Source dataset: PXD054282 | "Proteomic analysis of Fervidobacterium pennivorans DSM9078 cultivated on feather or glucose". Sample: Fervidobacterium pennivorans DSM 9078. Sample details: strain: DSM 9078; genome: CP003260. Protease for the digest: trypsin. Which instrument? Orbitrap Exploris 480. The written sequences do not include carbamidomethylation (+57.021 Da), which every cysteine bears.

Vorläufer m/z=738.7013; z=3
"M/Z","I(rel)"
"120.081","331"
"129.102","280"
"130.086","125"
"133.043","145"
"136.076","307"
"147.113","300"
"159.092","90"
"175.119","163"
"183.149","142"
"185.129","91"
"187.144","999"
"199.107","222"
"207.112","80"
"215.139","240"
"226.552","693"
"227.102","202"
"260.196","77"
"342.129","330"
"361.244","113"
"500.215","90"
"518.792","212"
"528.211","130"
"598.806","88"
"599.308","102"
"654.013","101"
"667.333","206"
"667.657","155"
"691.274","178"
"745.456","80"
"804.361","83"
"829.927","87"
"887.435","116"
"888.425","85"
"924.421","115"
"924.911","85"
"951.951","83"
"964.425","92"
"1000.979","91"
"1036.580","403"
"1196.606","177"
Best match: TLPEDWYICPGHGDIVTIK
Certainty: secure, 99%
Modified residues: only the fixed ones
Calculated mass: 2213.0827 Da
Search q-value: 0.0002
Protein's organism: Fervidobacterium pennivorans
Fragment assignments: 147.113 = y1, 260.196 = y2, 361.244 = y3, 1036.580 = y10, 518.792 = y10^2+, 1196.606 = y11, 598.806 = y11^2+, 829.927 = y14^2+, 887.435 = y15^2+, 951.951 = y16^2+, 215.139 = b2, 129.102 = y1-18, 130.086 = y1-17, 187.144 = a2, 199.107 = internal-PE-28, 227.102 = internal-PE, 342.129 = internal-PED, 528.211 = internal-PEDW, 691.274 = internal-PEDWY, 804.361 = internal-PEDWYI, 133.043 = immonium C(cam), 136.076 = immonium Y, 159.092 = immonium W, 599.308 = y11^2+ isotope